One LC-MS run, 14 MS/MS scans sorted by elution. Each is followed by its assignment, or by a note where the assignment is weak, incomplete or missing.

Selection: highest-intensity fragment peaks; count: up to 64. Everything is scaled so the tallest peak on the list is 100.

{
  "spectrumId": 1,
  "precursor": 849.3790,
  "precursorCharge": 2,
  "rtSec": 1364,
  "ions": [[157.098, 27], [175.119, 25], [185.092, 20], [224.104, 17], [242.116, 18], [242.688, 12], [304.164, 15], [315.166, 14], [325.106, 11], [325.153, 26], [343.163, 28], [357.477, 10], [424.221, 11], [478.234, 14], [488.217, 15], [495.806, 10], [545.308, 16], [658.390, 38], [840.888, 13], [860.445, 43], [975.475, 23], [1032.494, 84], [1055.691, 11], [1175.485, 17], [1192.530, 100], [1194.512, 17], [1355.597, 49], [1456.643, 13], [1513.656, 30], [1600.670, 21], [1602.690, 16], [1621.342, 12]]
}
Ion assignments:
  1192.530 y10
  1032.494 y9
  1355.597 y11
  860.445 y7
  658.390 y5
  1513.656 y13
  343.163 b4
  157.098 a2
  325.153 b4-H2O
  175.119 y1
  975.475 y8
  1600.670 y14
  185.092 b2
  242.116 b3
  224.104 b3-H2O
  1175.485 y10-NH3
  545.308 y4
  488.217 b5-H2O
  304.164 y2
  315.166 a4
  1456.643 y12
ID: PSGTYC[Carbamidomethyl]GDSDLQLER
Certainty: 99%

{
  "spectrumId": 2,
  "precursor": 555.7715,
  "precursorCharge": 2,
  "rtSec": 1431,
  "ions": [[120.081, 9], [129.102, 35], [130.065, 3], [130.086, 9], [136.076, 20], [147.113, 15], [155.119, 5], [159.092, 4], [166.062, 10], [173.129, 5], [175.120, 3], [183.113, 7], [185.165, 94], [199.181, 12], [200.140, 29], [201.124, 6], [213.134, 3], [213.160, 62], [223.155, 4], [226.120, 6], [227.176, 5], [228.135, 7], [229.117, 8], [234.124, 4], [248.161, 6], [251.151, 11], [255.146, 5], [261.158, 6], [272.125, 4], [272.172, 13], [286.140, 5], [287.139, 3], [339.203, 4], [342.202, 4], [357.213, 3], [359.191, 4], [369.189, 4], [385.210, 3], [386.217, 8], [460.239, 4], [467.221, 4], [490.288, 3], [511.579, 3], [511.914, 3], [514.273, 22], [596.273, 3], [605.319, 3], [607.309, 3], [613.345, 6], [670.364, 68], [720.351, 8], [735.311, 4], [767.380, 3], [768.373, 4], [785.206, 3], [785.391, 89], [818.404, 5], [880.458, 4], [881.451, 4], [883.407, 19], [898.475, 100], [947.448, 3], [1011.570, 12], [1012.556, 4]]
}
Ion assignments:
  129.102 y1-H2O
  200.140 a2
  136.076 Y immonium
  883.407 y7
  147.113 y1
  130.086 y1-NH3
  228.135 b2
  248.161 y2
  359.191 y3-H2O
  605.319 y5
  490.288 y4
ID: NLYDDIETK
Certainty: 90%

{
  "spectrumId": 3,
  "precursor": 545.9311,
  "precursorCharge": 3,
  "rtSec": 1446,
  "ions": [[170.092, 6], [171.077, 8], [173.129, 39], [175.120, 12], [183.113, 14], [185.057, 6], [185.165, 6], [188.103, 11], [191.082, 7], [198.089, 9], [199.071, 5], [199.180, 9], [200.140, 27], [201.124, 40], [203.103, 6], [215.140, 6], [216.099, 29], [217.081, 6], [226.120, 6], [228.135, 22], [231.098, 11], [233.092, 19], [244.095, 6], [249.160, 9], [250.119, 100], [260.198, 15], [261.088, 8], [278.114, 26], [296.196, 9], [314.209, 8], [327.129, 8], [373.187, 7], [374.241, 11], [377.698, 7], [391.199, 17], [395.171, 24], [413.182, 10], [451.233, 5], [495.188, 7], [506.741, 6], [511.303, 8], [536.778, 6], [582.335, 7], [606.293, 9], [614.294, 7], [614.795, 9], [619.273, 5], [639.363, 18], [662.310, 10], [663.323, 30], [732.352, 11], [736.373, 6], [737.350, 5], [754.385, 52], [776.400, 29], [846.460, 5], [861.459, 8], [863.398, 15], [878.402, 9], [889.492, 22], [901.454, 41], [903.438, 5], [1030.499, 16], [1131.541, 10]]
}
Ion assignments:
  250.119 a2
  754.385 y7
  901.454 y8
  216.099 int NT
  200.140 int IN-CO
  278.114 b2
  228.135 int IN
  639.363 y6
  391.199 b3
  1030.499 y9
  260.198 y2
  231.098 int TE
  188.103 int NT-CO
  374.241 y3
  1131.541 y10
  198.089 int NT-H2O
  606.293 b5
  614.795 y11-NH3++
  511.303 y4
  261.088 b2-NH3
  614.294 y11-H2O++
  377.698 y7++
  373.187 b3-H2O
  582.335 y5
  506.741 y9-H2O++
  244.095 int N[Deamidated]GA
  203.103 int TE-CO
  737.350 y7-NH3
  451.233 y8++
ID: NYINTEFN[Deamidated]GAHNLK
Certainty: 99%

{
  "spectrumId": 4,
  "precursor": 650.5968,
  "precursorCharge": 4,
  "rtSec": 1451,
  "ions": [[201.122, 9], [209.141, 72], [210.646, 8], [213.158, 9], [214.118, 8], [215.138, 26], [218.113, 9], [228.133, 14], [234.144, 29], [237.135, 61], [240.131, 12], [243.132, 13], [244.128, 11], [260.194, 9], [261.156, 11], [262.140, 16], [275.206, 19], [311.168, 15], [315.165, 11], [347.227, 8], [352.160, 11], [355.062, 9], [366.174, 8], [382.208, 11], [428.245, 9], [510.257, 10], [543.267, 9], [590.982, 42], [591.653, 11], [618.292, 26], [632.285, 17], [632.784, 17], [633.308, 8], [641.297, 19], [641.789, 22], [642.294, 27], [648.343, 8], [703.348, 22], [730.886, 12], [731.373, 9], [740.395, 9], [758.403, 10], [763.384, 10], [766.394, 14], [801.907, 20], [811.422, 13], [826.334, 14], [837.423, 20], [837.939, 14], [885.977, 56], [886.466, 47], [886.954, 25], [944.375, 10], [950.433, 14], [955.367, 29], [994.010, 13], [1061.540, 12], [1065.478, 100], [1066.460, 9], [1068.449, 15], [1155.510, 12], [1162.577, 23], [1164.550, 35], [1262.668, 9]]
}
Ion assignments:
  885.977 y17++
  590.982 y17+++
  1162.577 y10
  703.348 y6
  837.423 y16++
  801.907 y15++
  275.206 y2
  311.168 int APAA
  766.394 y14++
  811.422 b9-H2O
  240.131 int APA
  730.886 y13++
  1061.540 y9
  315.165 b3
  244.128 int SVG
  382.208 int PAAAA
  758.403 b8
  740.395 b8-H2O
  428.245 b4
  201.122 b2
  214.118 int AAA
ID: LSNLSVGSAPAAAAQVTTEKPSEDKK
Certainty: 90%

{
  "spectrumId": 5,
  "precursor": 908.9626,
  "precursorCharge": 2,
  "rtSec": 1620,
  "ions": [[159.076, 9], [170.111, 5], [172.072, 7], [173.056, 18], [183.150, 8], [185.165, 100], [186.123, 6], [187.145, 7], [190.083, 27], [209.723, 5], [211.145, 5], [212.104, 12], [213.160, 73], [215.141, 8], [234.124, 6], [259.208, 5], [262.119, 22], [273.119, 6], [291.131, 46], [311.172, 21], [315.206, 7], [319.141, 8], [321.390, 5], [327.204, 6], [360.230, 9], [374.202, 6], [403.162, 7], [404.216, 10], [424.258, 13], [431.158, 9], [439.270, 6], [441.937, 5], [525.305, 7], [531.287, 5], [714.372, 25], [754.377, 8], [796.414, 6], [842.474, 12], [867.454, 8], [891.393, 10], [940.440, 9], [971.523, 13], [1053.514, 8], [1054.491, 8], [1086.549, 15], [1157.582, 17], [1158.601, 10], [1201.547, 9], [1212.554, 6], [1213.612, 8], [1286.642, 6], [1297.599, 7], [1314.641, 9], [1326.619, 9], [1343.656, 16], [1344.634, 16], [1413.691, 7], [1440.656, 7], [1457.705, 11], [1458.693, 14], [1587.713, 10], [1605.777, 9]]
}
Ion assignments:
  185.165 a2
  213.160 b2
  291.131 y3
  190.083 y2
  714.372 y7
  262.119 int FN
  311.172 int PNV
  173.056 y2-NH3
  1157.582 y11
  1343.656 y13
  1086.549 y10
  424.258 int PNVI
  971.523 y9
  842.474 y8
  212.104 int PN
  1457.705 y14
  404.216 y4
  1587.713 y15-NH3
  1326.619 y13-NH3
  159.076 int TG
  1314.641 b12
  360.230 b3
  215.141 int IT
  319.141 int FNG
  1413.691 b13
  1297.599 b12-NH3
  1440.656 y14-NH3
  525.305 int PNVIT
  187.145 int IT-CO
  172.072 y2-H2O
  439.270 int KPNV
  234.124 int FN-CO
  273.119 y3-H2O
  1286.642 y12
  327.204 int NVI
  531.287 b5
ID: IVFNGEADEKPNVITGN
Certainty: 99%

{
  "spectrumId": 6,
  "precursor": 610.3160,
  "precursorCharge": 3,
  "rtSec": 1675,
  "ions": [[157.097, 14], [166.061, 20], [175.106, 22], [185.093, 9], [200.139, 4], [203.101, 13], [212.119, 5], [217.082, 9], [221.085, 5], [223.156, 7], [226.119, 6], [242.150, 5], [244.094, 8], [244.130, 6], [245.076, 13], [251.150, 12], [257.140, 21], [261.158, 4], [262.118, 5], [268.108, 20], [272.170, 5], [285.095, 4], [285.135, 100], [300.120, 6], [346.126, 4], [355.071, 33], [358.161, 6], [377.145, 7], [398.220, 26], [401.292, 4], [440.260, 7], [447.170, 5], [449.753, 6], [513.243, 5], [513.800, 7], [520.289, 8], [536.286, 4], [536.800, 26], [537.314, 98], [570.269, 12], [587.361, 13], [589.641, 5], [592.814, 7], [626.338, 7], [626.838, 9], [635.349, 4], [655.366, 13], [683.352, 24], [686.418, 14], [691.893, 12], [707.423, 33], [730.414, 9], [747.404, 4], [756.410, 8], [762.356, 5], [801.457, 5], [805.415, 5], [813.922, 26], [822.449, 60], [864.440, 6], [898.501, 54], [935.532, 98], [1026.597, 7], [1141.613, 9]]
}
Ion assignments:
  898.501 y8
  813.922 y14++
  175.106 a2
  686.418 y6
  203.101 b2
  587.361 y5
  691.893 y12++
  185.093 b2-H2O
  626.838 y11-NH3++
  1141.613 y10
  756.410 y13++
  1026.597 y9
  626.338 y11-H2O++
  513.800 y9++
  449.753 y8++
  864.440 y15++
  358.161 int DEL
  300.120 b3-H2O
  447.170 b4
  801.457 y7
  762.356 b14-H2O++
  805.415 y14-NH3++
  346.126 int TDE
  635.349 y11++
  747.404 y13-H2O++
  401.292 y3
ID: TTDELQDKPDVGELIR
Certainty: 99%

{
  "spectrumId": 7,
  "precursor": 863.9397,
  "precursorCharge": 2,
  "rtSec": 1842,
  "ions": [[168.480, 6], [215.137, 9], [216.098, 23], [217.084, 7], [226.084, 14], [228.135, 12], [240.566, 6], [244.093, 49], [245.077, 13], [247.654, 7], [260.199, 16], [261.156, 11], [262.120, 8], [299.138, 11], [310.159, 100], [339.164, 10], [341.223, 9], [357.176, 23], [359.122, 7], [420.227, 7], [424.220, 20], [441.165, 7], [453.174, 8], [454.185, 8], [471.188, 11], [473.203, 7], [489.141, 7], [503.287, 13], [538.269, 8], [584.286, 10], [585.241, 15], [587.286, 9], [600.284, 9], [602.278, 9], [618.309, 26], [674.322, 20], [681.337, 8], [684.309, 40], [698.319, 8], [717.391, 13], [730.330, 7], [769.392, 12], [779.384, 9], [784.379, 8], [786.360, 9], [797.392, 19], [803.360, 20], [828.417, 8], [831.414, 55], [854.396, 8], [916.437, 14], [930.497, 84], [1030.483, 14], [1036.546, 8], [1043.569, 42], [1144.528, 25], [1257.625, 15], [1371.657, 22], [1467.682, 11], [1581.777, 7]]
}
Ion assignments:
  930.497 y8
  831.414 y7
  1043.569 y9
  684.309 b4
  618.309 y5
  357.176 int QDI
  797.392 b5
  260.199 y2
  585.241 int DDK[Biotin]
  717.391 y6
  503.287 y4
  769.392 a5
  1467.682 b11
  779.384 b5-H2O
  698.319 int DDK[Biotin]I
  359.122 int DQD
ID: VDDK[Biotin]IVNVDQDIK
Certainty: 90%

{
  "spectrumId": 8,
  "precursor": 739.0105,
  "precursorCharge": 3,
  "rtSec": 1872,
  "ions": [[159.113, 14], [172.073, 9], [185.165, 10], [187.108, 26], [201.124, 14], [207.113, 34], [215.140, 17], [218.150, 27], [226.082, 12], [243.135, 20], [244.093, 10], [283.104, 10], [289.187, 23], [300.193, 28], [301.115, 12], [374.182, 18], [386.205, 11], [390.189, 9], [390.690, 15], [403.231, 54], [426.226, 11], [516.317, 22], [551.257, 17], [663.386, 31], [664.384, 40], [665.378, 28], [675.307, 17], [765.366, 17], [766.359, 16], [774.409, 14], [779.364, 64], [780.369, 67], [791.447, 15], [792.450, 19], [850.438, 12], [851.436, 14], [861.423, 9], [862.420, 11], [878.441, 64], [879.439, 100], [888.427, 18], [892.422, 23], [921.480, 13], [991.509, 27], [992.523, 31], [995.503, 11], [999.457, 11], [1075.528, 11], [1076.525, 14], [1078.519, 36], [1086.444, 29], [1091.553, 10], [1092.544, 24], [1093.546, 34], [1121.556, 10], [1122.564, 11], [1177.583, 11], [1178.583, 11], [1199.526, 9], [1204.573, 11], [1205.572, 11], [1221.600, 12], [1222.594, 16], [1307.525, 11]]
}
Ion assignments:
  207.113 a2
  1086.444 b9
  888.427 y8
  374.182 y3
  675.307 y6
  999.457 y9-NH3
  1199.526 b10
ID: SFDNEHLNEIQNVSDVHAF
Certainty: 80%

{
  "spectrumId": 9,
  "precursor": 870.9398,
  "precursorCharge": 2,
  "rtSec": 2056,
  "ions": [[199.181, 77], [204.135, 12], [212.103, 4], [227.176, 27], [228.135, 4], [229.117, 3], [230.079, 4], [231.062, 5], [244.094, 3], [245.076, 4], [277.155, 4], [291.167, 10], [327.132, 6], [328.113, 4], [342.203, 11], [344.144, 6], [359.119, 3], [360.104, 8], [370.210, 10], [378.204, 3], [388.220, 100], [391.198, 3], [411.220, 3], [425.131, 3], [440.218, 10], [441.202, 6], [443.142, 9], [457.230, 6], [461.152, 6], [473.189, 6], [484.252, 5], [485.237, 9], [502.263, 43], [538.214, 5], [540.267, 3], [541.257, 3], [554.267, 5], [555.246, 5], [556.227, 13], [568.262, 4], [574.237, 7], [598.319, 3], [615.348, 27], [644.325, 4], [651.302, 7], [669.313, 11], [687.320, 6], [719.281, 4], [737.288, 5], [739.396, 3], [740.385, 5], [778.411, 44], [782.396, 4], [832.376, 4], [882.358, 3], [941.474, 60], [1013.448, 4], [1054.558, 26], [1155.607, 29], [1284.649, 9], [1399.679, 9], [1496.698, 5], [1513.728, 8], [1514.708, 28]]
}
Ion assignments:
  388.220 y4
  199.181 a2
  941.474 y8
  778.411 y7
  502.263 y5
  1155.607 y10
  1514.708 y13
  615.348 y6
  227.176 b2
  1054.558 y9
  204.135 y2
  342.203 b3
  669.313 b6-H2O
  291.167 y3
  440.218 int LYY
  370.210 y4-H2O
  1399.679 y12
  1284.649 y11
  485.237 y5-NH3
  360.104 int DN[Deamidated]E
  457.230 b4
  473.189 int LDN[Deamidated]E
  687.320 b6
  344.144 int LDN[Deamidated]
  327.132 int YY
  461.152 int DN[Deamidated]ET
  484.252 y5-H2O
  1496.698 y13-H2O
  231.062 int DN[Deamidated]
  277.155 int LY
  228.135 int LN
  568.262 b5-H2O
  212.103 int NP
  782.396 b7-H2O
  245.076 int N[Deamidated]E
  378.204 int TLY
  229.117 int LD
  598.319 y6-NH3
  391.198 int YLN
ID: LLDN[Deamidated]ETLYYLNPSGK
Certainty: 99%

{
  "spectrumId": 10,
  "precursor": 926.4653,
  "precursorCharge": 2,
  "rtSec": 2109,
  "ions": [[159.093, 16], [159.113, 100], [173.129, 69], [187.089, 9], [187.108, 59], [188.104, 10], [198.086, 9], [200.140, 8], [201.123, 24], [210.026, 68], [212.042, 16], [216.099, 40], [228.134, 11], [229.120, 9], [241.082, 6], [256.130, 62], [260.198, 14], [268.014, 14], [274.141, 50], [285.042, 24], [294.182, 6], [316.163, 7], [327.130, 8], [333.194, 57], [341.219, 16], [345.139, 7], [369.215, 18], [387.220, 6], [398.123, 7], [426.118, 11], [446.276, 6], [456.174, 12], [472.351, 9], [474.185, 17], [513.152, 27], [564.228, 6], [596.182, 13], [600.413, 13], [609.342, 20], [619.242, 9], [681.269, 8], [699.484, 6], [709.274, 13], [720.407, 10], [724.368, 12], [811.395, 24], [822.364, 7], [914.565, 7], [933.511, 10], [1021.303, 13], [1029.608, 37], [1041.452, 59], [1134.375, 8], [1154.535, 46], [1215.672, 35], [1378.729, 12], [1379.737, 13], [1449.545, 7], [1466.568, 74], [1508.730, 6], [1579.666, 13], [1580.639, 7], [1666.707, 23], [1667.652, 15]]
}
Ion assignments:
  216.099 b2
  1029.608 y9
  1215.672 y10
  474.185 b4
  159.093 W immonium
  260.198 y2
  1379.737 y11 M+1
  600.413 y5
  456.174 b4-H2O
  1378.729 y11
  188.104 a2
  472.351 y4
  619.242 b5-H2O
  198.086 b2-H2O
  327.130 b3-H2O
  914.565 y8
  345.139 b3
  699.484 y6
ID: NTEEYWN[Deamidated]NTVQLVLK
Certainty: 90%
Runners-up: NTEEYWNN[Deamidated]TVQLVLK, 5%

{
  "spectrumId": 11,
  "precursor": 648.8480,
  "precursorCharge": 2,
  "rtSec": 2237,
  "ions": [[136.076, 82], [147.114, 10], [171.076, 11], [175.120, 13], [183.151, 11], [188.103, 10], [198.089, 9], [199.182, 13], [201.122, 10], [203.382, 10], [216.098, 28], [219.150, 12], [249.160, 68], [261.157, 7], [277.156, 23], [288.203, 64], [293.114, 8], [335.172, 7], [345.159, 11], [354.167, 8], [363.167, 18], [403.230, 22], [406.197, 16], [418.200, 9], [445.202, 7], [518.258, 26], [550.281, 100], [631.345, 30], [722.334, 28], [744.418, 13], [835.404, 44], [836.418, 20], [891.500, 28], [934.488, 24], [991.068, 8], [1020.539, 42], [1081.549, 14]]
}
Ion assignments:
  136.076 Y immonium
  249.160 a2
  288.203 y2
  1020.539 y8
  631.345 y5
  891.500 y7
  518.258 y4
  277.156 b2
  403.230 y3
  406.197 b3
  744.418 y6
  175.120 y1
  293.114 int YE
ID: LYEFILN[Deamidated]DIR
Certainty: 99%

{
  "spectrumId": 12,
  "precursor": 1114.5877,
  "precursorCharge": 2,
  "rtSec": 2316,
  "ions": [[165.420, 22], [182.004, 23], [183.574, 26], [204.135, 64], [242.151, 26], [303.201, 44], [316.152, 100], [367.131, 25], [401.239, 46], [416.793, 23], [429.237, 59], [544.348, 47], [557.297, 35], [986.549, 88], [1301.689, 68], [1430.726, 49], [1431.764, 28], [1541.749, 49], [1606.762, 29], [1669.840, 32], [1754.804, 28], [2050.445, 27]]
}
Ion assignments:
  316.152 b3
  986.549 y9
  1301.689 y12
  204.135 y2
  429.237 b4
  1430.726 y13
  1541.749 y14-NH3
  544.348 y5
  401.239 a4
  303.201 y3
  1669.840 y15-NH3
  242.151 int LQ
ID: ISDILQQESDLN[Deamidated]DIVQLVGK
Certainty: 80%

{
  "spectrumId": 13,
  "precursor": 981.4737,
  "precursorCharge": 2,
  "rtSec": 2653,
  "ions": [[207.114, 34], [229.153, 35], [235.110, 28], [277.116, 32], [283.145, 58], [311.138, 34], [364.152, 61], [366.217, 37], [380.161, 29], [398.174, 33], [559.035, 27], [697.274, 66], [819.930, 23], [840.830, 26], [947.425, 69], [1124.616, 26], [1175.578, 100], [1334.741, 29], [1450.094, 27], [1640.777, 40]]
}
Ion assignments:
  1175.578 y10
  364.152 int SFE
  283.145 a2
  366.217 y3
  229.153 y2
  311.138 b2
  207.114 int FS-CO
  398.174 b3
  380.161 b3-H2O
  235.110 int FS
ID: YFSFELPYYSADIHPL
Certainty: 90%

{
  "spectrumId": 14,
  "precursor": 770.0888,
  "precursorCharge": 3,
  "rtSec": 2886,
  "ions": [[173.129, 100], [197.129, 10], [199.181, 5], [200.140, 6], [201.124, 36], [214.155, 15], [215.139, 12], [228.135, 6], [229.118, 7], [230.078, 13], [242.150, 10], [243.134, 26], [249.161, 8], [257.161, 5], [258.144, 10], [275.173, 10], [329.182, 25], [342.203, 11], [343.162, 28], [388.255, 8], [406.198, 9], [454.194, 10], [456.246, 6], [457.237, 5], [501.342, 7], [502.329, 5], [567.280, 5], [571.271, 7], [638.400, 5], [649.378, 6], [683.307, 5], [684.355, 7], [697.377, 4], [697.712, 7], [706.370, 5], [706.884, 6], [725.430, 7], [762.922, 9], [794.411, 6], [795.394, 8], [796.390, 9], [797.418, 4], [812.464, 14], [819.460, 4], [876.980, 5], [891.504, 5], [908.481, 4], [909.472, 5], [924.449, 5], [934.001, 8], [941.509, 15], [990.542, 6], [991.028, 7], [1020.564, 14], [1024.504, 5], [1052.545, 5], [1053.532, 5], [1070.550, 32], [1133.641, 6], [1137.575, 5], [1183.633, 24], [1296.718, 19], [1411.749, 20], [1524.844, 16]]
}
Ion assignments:
  173.129 a2
  201.124 b2
  1070.550 y9
  343.162 int IND
  243.134 int LE
  329.182 b3
  1183.633 y10
  1411.749 y12
  1296.718 y11
  1524.844 y13
  941.509 y8
  214.155 int LQ-CO
  812.464 y7
  230.078 int ND
  215.139 int LE-CO
  342.203 int DIL
  242.150 int LQ
  275.173 y2
  258.144 y2-NH3
  762.922 y13++
  388.255 y3
  934.001 y16++
  229.118 int DI
  501.342 y4
  725.430 y6
  228.135 int IN
  456.246 int INDI
  200.140 int IN-CO
  990.542 y17++
  257.161 y2-H2O
  876.980 y15++
  638.400 y5
  1053.532 y9-NH3
  706.370 y12++
  1052.545 y9-H2O
  819.460 y14++
  697.377 y12-H2O++
ID: SLQINDILDLLEESSHLIQK
Certainty: 99%

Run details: The sample: organism: Plasmodium falciparum; strain: NF54; extract: streptavidin pull-down of biotinylated proteins; method: nanoLC-MS/MS Orbitrap Exploris 480 DDA positive mode. Digest: trypsin. Fragmented using HCD.